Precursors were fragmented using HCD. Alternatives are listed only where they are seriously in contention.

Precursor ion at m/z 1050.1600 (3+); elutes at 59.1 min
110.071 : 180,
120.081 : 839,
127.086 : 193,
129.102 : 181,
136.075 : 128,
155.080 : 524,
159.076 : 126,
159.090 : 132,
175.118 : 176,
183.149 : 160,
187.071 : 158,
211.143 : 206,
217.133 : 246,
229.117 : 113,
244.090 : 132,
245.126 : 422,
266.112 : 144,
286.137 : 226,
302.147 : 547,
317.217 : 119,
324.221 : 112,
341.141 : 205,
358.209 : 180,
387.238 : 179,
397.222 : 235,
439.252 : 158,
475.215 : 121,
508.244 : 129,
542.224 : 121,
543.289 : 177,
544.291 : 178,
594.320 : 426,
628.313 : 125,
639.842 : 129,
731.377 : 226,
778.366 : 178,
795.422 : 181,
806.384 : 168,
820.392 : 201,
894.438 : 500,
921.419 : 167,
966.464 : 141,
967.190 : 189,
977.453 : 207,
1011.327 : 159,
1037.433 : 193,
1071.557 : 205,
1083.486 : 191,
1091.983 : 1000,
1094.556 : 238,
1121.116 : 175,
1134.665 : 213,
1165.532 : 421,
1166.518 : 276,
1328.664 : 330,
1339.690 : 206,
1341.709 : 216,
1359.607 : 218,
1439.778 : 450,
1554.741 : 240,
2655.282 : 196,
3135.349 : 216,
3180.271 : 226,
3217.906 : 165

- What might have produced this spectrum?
    GPFLQEFFPDQGSSGPESFTVYHYNGLK | 99%

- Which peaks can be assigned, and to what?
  {"110.071": "immonium H", "120.081": "immonium F", "127.086": "a2+", "129.102": "y1-H2O+", "136.075": "immonium Y", "155.080": "b2+", "217.133": "PF-CO internal", "244.090": "DQ internal", "245.126": "PF internal", "302.147": "b3+", "317.217": "y3+", "341.141": "PDQ internal", "358.209": "PFL internal", "397.222": "b4-H2O+", "543.289": "b5+", "594.320": "y5+", "731.377": "y6+", "806.384": "y14++", "894.438": "y7+", "966.464": "b8+", "977.453": "y18-NH3++", "1083.486": "y20-NH3++", "1094.556": "y9+", "1165.532": "y21++", "1328.664": "y11+", "1359.607": "b24++", "1554.741": "y13+"}

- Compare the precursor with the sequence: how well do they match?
  A theoretical m/z of 1050.1611 puts the error at -1.0 ppm.

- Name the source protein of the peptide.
  Ubiquitin carboxyl-terminal hydrolase MINDY-3 (MINDY3, Q9H8M7), residues 362 to 389.

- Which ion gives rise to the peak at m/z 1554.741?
  m/z: 1554.741 | Ion: y13+ | Description: the last 13 residues (PESFTVYHYNGLK), charge 1+

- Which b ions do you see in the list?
  b2, b3, b5, b8 and b24.